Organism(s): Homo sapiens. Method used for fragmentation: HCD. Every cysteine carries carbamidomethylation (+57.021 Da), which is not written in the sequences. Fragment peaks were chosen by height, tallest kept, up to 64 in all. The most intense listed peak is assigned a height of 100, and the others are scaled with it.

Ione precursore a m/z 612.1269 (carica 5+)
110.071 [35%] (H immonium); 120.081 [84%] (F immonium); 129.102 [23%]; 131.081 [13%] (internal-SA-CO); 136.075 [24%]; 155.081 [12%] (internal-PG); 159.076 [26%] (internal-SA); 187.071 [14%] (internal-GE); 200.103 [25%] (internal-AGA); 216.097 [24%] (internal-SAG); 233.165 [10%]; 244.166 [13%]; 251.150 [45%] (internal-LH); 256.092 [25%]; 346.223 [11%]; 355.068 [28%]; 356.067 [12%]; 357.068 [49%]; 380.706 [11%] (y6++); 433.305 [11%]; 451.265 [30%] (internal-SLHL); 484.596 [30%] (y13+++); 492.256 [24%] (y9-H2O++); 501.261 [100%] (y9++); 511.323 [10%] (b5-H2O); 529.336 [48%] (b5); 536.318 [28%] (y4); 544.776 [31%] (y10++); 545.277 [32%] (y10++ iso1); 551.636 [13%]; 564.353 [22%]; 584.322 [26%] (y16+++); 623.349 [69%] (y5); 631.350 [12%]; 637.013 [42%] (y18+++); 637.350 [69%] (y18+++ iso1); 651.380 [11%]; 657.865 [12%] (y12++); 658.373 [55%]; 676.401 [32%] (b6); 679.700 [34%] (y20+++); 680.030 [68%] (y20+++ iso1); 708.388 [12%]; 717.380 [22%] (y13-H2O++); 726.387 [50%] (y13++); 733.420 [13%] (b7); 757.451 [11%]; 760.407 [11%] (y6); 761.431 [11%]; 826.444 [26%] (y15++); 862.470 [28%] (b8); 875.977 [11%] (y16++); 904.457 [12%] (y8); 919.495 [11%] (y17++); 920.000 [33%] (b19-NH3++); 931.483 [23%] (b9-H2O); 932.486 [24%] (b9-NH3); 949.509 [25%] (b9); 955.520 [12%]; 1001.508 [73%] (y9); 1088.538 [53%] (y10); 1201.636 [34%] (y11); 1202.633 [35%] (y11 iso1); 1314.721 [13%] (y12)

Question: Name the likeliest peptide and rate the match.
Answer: KSVTLFGESAGAASVSLHLLSPGSHSLFTR [almost certain, 99%]

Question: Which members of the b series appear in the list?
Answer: b5, b6, b7, b8 and b9.

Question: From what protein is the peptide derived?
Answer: Cholinesterase (BCHE, P06276), residues 218 to 247.

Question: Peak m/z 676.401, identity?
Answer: The ion b6 gives the peak at m/z 676.401; it corresponds to the first 6 residues (KSVTLF), charge 1+.

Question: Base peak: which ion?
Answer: Ion: y9++. m/z: 501.261. Corresponds to the last 9 residues (PGSHSLFTR), charge 2+.